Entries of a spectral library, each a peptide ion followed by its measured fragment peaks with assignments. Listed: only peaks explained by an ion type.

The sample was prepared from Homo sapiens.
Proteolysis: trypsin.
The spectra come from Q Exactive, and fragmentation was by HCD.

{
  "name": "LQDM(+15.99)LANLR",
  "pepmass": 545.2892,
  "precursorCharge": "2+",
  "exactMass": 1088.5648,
  "m_z": [84.045, 86.097, 87.056, 88.040, 101.072, 175.119, 225.124, 242.150, 288.204, 357.178, 402.245, 473.285, 479.743, 513.290, 586.375, 733.401, 784.432, 848.429, 976.497],
  "rel_int": [15, 100, 4, 3, 13, 14, 8, 15, 4, 3, 5, 10, 6, 2, 6, 5, 19, 18, 2],
  "ann": ["imm. Q-NH3", "imm. L/I", "imm. N", "imm. D", "imm. Q", "y1", "b2-NH3", "b2", "y2", "b3", "y3", "y4", "y8-H2O 2+", "precursor-CH4SO 2+", "y5", "y6", "y7-CH4SO", "y7", "y8"]
}
Probability: 0.99

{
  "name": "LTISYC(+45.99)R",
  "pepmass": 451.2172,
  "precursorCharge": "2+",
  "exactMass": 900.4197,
  "m_z": [74.061, 86.097, 112.087, 136.076, 158.093, 173.128, 175.119, 187.144, 197.128, 201.123, 215.139, 307.089, 310.212, 324.114, 470.151, 487.179, 557.184, 574.211, 687.295, 770.333, 788.342],
  "rel_int": [3, 100, 1, 3, 1, 2, 6, 32, 8, 3, 17, 4, 2, 2, 1, 5, 1, 28, 31, 1, 12],
  "ann": ["imm. T", "imm. L/I", "imm. R-NH3", "imm. Y", "y1-NH3", "int(IS-CO)", "y1", "a2", "b2-H2O", "int(IS)", "b2", "y2-NH3", "b3-H2O", "y2", "y3-NH3", "y3", "y4-NH3", "y4", "y5", "y6-H2O", "y6"]
}
Probability: 0.99

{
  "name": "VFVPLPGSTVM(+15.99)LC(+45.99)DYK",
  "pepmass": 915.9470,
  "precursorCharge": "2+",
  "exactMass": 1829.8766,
  "m_z": [129.103, 130.087, 136.076, 147.113, 155.082, 169.134, 173.128, 183.150, 197.129, 201.124, 211.144, 219.150, 242.114, 247.145, 310.176, 310.213, 343.162, 344.196, 346.213, 443.270, 457.281, 574.203, 606.274, 629.273, 638.275, 834.322, 1178.489, 1211.547, 1275.545, 1485.680],
  "rel_int": [16, 4, 8, 10, 4, 4, 3, 46, 13, 4, 29, 40, 4, 100, 20, 10, 3, 4, 8, 2, 4, 3, 3, 7, 66, 4, 3, 26, 47, 25],
  "ann": ["y1-H2O", "y1-NH3", "imm. Y", "y1", "int(PG)", "int(VP-CO)", "int(TV-CO)", "int(PL-CO)", "int(VP)", "int(TV)", "int(PL)", "a2", "int(PGS)", "b2", "y2", "int(VPL)", "int(PGST)", "int(FVP)", "b3", "b4", "int(FVPL)", "y4", "y11-CH4SO 2+", "y11-H2O 2+", "y11 2+", "y6", "y10", "y11-CH4SO", "y11", "y13"]
}
Probability: 0.99

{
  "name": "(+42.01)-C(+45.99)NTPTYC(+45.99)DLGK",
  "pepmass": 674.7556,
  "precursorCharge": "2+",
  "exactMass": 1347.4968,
  "m_z": [129.103, 130.086, 136.076, 147.113, 164.020, 171.113, 181.098, 186.123, 187.108, 188.103, 192.015, 199.108, 204.134, 216.098, 306.057, 317.218, 362.170, 379.109, 389.093, 407.105, 432.245, 471.707, 570.247, 570.741, 581.243, 626.196, 739.281, 744.302, 845.351, 924.391, 942.404, 1043.443],
  "rel_int": [27, 14, 23, 23, 44, 9, 8, 3, 8, 36, 62, 11, 35, 16, 56, 33, 3, 9, 3, 18, 12, 25, 11, 12, 20, 25, 7, 19, 23, 5, 100, 4],
  "ann": ["y1-H2O", "y1-NH3", "imm. Y", "y1", "a1", "int(LG)", "int(TP-H2O)", "y2-H2O", "y2-NH3", "int(NT-CO)", "b1", "int(TP)", "y2", "int(NT)", "b2", "y3", "int(PTY)", "a3", "b3-H2O", "b3", "y4", "y8 2+", "y10-H2O 2+", "y10-NH3 2+", "y5", "int(PTYC(+45.99)D)", "int(PTYC(+45.99)DL)", "y6", "y7", "y8-H2O", "y8", "y9"]
}
Probability: 0.99

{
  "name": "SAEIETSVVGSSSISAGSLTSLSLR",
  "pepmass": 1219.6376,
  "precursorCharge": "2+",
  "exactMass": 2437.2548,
  "m_z": [175.119, 201.087, 243.134, 288.118, 288.203, 314.170, 326.169, 344.180, 372.179, 373.208, 375.234, 383.191, 401.202, 443.213, 473.221, 488.319, 502.250, 530.241, 575.350, 613.282, 631.292, 676.398, 700.313, 718.325, 799.381, 817.390, 876.513, 898.449, 916.457, 933.536, 955.468, 973.478, 1004.573, 1042.506, 1091.605, 1129.536, 1204.690, 1291.721, 1378.754, 1465.786, 1504.792, 1522.805, 1603.866, 1621.876, 1720.940, 1807.979, 1909.024, 2038.056],
  "rel_int": [9, 3, 6, 23, 6, 2, 3, 4, 3, 6, 22, 4, 10, 2, 2, 8, 2, 10, 13, 7, 8, 14, 13, 6, 25, 6, 8, 9, 7, 28, 3, 2, 17, 2, 52, 2, 13, 22, 23, 25, 7, 100, 5, 68, 13, 13, 8, 6],
  "ann": ["y1", "int(AE)", "int(EI)", "b3", "y2", "int(AEI)", "int(IET-H2O)", "int(IET)", "int(EIE)", "a4", "y3", "b4-H2O", "b4", "int(AEIE)", "int(EIET)", "y4", "a5", "b5", "y5", "b6-H2O", "b6", "y6", "b7-H2O", "b7", "b8-H2O", "b8", "y8", "b9-H2O", "b9", "y9", "b10-H2O", "b10", "y10", "b11-H2O", "y11", "b12-H2O", "y12", "y13", "y14", "y15", "y16-H2O", "y16", "y17-H2O", "y17", "y18", "y19", "y20", "y21"]
}
Probability: 0.99